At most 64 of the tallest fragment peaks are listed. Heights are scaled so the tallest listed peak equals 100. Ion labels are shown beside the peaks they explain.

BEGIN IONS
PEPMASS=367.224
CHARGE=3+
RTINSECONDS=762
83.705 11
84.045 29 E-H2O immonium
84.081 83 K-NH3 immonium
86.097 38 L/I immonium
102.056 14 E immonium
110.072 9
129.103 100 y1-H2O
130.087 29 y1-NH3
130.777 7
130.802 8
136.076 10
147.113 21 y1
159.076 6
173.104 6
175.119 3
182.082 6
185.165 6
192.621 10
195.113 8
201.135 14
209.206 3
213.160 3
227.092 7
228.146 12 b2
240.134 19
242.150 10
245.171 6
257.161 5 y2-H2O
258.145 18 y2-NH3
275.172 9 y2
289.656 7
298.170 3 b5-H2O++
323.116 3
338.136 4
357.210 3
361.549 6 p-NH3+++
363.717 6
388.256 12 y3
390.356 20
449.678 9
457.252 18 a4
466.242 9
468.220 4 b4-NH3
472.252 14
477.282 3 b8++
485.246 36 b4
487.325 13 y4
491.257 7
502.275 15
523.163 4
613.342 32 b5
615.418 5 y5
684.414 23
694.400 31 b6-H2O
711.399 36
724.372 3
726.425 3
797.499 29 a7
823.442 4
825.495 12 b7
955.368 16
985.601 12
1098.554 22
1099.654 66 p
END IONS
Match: RAQEKVLQK (very strong)
Modified residues: none; Molecular formula: C47H86N16O14; Calculated monoisotopic mass: 1098.6509 Da; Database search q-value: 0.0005; Neutral mass: 1098.650 Da

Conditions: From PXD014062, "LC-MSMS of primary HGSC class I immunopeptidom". Taxonomy: Homo sapiens. Survey of the MHC class I immunopeptidome of primary high-grade serous ovarian cancer tumors to find tumor-specific antigens, including those from non-exonic and aberrantly expressed sequences. Each tumor was analysed separately, with some tumors injected twice; there are no treatment or control groups. Recorded for this sample: material: ovarian tumor tissue; clinical group: high-grade serous ovarian carcinoma; extract: MHC class I immunoprecipitated peptides (W6/32). Peptides analyzed as is, no protease digest. Instrument of acquisition: Q Exactive HF.